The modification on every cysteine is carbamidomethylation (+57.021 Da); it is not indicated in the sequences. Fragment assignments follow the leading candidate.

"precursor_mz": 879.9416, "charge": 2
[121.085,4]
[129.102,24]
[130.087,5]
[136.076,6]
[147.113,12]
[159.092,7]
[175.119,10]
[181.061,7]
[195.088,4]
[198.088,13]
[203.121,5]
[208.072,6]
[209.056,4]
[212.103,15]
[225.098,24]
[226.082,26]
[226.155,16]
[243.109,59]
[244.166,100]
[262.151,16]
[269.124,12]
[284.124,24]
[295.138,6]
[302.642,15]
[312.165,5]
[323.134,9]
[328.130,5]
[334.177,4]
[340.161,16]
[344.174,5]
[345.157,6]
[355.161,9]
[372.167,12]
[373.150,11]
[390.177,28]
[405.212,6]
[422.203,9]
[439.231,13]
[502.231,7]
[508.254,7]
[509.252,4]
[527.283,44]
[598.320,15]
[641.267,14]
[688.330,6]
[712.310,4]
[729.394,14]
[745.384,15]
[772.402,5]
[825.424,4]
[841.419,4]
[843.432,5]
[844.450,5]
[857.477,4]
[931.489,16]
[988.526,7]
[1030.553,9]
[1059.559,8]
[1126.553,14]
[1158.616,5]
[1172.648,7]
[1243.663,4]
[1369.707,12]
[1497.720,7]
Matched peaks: 147.113 = y1 +K | 244.166 = y2 +P | 527.283 = y5 +PAD | 598.320 = y6 +A | 745.384 = y7 +F | 844.450 = y8 +V | 931.489 = y9 +S | 1030.553 = y10 +V | 1158.616 = y12 +GA | 1369.707 = y14 +PN | 243.109 = b2 +QN | 390.177 = b3 +F | 129.102 = y1-H2O | 130.087 = y1-NH3 | 226.155 = y2-H2O | 225.098 = b2-H2O | 226.082 = b2-NH3 | 372.167 = b3-H2O | 373.150 = b3-NH3 | 641.267 = b6-NH3 | 712.310 = b7-NH3 | 1497.720 = b15-H2O | 212.103 = internal PN | 269.124 = internal PNG | 284.124 = internal PAD | 334.177 = internal SVF | 340.161 = internal PNGA | 355.161 = internal APAD | 405.212 = internal SVFA | 439.231 = internal PNGAV
Rank 1: QNFPNGAVSVFAPADPK
Confidence in the match: 0.99
Mods: none | Error: -2.9 ppm | Share of listed intensity explained: 70% | Bond coverage: 11 of 16 | Organism: Echinococcus multilocularis | Measured neutral mass: 1757.869 Da | Stretches of unproven order: Q1-N2, P4-N5, G6-A7, P13-D15

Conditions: Origin (species): Echinococcus multilocularis. The protease used was trypsin. The experiment used HCD for fragmentation.